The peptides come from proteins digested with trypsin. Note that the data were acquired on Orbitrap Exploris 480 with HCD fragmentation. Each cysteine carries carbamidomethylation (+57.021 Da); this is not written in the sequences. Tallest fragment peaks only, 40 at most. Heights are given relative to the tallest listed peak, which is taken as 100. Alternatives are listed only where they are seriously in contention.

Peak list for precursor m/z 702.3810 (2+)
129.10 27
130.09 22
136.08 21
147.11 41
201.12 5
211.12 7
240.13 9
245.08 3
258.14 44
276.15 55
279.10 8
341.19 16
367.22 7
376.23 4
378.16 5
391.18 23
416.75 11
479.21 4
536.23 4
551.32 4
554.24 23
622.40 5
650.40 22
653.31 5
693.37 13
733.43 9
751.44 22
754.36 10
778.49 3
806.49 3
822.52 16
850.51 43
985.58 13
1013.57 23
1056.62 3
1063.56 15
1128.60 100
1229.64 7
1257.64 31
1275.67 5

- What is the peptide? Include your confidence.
  (ac)-AARPLVTVYDEK, 99%

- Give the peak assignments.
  {"129.10": "y1-H2O", "130.09": "y1-NH3", "136.08": "imm(Y)", "147.11": "y1", "201.12": "internal VT", "245.08": "internal DE", "258.14": "y2-H2O", "276.15": "y2", "279.10": "internal YD", "341.19": "b3", "367.22": "b7-H2O++", "376.23": "b7++", "378.16": "internal VYD", "391.18": "y3", "416.75": "b8-H2O++", "479.21": "internal TVYD", "536.23": "y4-H2O", "551.32": "b5", "554.24": "y4", "622.40": "a6", "650.40": "b6", "653.31": "y5", "693.37": "parent-H2O++", "733.43": "b7-H2O", "751.44": "b7", "754.36": "y6", "850.51": "b8", "985.58": "a9", "1013.57": "b9", "1063.56": "y9", "1128.60": "b10", "1229.64": "a11", "1257.64": "b11"}

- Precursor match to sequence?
  Theoretical m/z = 702.3801, thus error = +1.3 ppm.

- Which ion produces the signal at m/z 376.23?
  m/z 376.23 is labelled b7++, which refers to the first 7 residues (AARPLVT), charge 2+.